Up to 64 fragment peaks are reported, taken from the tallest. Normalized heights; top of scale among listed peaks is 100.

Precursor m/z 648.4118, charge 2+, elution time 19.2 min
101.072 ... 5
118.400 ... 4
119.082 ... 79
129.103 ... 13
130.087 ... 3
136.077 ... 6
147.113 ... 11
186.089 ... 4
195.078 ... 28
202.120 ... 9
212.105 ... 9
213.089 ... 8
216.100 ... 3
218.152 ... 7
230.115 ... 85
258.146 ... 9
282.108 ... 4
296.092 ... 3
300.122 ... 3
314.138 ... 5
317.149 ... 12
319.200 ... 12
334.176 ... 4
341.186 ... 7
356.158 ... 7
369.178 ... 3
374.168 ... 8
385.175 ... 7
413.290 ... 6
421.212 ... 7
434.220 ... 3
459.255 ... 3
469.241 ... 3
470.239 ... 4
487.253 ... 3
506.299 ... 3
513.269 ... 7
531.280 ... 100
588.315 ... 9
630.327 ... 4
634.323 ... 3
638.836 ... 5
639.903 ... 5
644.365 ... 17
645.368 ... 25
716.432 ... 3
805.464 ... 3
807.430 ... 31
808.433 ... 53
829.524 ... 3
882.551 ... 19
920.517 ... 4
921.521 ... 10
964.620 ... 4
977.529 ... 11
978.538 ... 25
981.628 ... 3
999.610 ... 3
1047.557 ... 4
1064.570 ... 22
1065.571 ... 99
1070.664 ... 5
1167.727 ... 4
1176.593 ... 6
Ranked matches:
1) KPAGILVTAINAK | 0.90
Mods: none; Theoretical neutral mass: 1294.7973 Da; Error: +9.1 ppm; Explained intensity: 7%; Backbone bonds with an ion: 8 of 12; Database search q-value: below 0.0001; From protein: Monosaccharide ABC transporter substrate-binding protein, CUT2 (DEACI_1451, A0A8S0W2M5); Position in protein: 104-116; Organism: Acididesulfobacillus acetoxydans; Measured neutral mass: 1294.809 Da
Fragment assignments:
101.072 ... 5 [unknown]
118.400 ... 4 [unknown]
119.082 ... 79 [unknown]
129.103 ... 13 [y1-H2O]
130.087 ... 3 [y1-NH3]
136.077 ... 6 [unknown]
147.113 ... 11 [y1]
186.089 ... 4 [unknown]
195.078 ... 28 [unknown]
202.120 ... 9 [unknown]
212.105 ... 9 [unknown]
213.089 ... 8 [unknown]
216.100 ... 3 [unknown]
218.152 ... 7 [y2]
230.115 ... 85 [unknown]
258.146 ... 9 [unknown]
282.108 ... 4 [unknown]
296.092 ... 3 [unknown]
300.122 ... 3 [unknown]
314.138 ... 5 [unknown]
317.149 ... 12 [unknown]
319.200 ... 12 [unknown]
334.176 ... 4 [unknown]
341.186 ... 7 [unknown]
356.158 ... 7 [unknown]
369.178 ... 3 [unknown]
374.168 ... 8 [unknown]
385.175 ... 7 [unknown]
413.290 ... 6 [unknown]
421.212 ... 7 [unknown]
434.220 ... 3 [unknown]
459.255 ... 3 [unknown]
469.241 ... 3 [unknown]
470.239 ... 4 [unknown]
487.253 ... 3 [unknown]
506.299 ... 3 [unknown]
513.269 ... 7 [unknown]
531.280 ... 100 [unknown]
588.315 ... 9 [unknown]
630.327 ... 4 [unknown]
634.323 ... 3 [unknown]
638.836 ... 5 [unknown]
639.903 ... 5 [parent-NH3(2+)]
644.365 ... 17 [unknown]
645.368 ... 25 [unknown]
716.432 ... 3 [y7]
805.464 ... 3 [unknown]
807.430 ... 31 [unknown]
808.433 ... 53 [unknown]
829.524 ... 3 [y8]
882.551 ... 19 [unknown]
920.517 ... 4 [unknown]
921.521 ... 10 [unknown]
964.620 ... 4 [b10]
977.529 ... 11 [unknown]
978.538 ... 25 [unknown]
981.628 ... 3 [y10-H2O]
999.610 ... 3 [y10]
1047.557 ... 4 [unknown]
1064.570 ... 22 [unknown]
1065.571 ... 99 [unknown]
1070.664 ... 5 [y11]
1167.727 ... 4 [y12]
1176.593 ... 6 [unknown]
Probably co-isolated: TQSGIYLPDTAK/2 at m/z 647.34, with b2 230.115, b3 317.149, y3 319.200, b4 374.168, b5 487.253, y5 531.280, y6 644.365, y7 807.430, y8 920.517, y10 1064.570

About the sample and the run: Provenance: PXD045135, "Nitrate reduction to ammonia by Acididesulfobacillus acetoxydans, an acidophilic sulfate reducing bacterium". The sample was obtained from Acididesulfobacillus acetoxydans. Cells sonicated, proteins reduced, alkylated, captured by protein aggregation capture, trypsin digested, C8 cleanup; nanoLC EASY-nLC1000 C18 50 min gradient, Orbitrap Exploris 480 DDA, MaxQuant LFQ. Conditions of this sample: strain: DSM 29876; material: cells; medium: anoxic basal medium with glycerol and yeast extract; time: mid-exponential phase; treatment: nitrate as electron acceptor (20 mM nitrate). Proteins were subjected to digestion with trypsin. Note that the data were acquired on Orbitrap Exploris 480 with HCD fragmentation.